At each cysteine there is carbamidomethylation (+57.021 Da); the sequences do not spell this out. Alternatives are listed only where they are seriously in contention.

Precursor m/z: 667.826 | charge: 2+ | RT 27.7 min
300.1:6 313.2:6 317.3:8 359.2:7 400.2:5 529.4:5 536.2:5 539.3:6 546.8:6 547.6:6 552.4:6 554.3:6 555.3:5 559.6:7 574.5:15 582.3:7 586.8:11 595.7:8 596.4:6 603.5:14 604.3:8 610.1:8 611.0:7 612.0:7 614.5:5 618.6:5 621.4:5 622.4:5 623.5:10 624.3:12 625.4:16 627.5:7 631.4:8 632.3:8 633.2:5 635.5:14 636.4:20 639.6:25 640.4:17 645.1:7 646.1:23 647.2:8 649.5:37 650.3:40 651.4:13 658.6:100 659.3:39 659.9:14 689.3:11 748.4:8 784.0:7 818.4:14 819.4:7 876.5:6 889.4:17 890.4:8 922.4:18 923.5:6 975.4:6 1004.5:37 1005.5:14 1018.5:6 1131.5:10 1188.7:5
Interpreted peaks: 658.6 (p-18(2+)); 1004.5 (y10); 639.6 (y13(2+)); 646.1 (b7); 889.4 (y9); 574.5 (y6); 818.4 (y8); 1005.5 (y10 isotope); 689.3 (y7); 586.8 (y12-18(2+)); 1131.5 (b12); 890.4 (y9 isotope); 317.3 (y3); 647.2 (b7 isotope); 819.4 (y8 isotope); 1018.5 (b11); 552.4 (y11(2+)); 300.1 (y3-17); 313.2 (b4-18); 1188.7 (b13)
Call: GSSVDAEDSGILGK (very high, 99%)
Modifications: none
Molecular formula: C54H91N15O24
Theoretical neutral mass: 1333.6361 Da
Explained intensity: 42%
Bond coverage: 10 of 13
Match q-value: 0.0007
Residues whose order the peaks leave open: S9-I11

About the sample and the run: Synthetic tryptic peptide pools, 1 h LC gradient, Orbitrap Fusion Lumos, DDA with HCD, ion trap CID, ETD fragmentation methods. Conditions of this sample: run type: standard; material: synthetic tryptic peptide pool. Fragmentation was carried out by CID. Low-resolution MS/MS; allow 0.5 m/z on fragment masses. Origin: chemical peptide synthesis.